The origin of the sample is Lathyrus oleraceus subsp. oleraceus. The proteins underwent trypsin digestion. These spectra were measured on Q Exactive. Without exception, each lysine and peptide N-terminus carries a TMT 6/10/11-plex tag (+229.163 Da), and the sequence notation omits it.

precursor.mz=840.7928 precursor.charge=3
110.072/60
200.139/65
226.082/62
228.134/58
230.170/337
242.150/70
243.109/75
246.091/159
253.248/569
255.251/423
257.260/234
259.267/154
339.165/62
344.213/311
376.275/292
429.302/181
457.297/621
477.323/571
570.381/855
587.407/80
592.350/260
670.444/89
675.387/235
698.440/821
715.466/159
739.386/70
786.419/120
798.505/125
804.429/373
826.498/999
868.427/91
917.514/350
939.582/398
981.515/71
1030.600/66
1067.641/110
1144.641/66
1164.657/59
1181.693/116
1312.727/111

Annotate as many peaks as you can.
NI-CO internal (200.14), NI internal (228.13), tag ion (230.17), LQ internal (242.15), QN internal (243.11), NM internal (246.09), b1 (344.21), y1 (376.28), a2 (429.30), b2 (457.30), y2 (477.32), b3 (570.38), y3 (592.35), a4 (670.44), y4-CH4SO (675.39), b4 (698.44), y4 (739.39), a5 (798.51), y5-CH4SO (804.43), b5 (826.50), y5 (868.43), y6-CH4SO (917.51), b6 (939.58), y6 (981.52), y7-CH4SO (1030.60), b7 (1067.64), y8-CH4SO (1144.64), b8-NH3 (1164.66), b8 (1181.69), b9 (1312.73)

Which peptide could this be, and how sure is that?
{"NILQQLQNMNIIEM(ox)DTK": "very strong"}

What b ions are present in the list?
b1, b2, b3, b4, b5, b6, b7, b8 and b9.

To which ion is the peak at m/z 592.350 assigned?
Identity of m/z 592.350: y3 - the last 3 residues (DTK), charge 1+.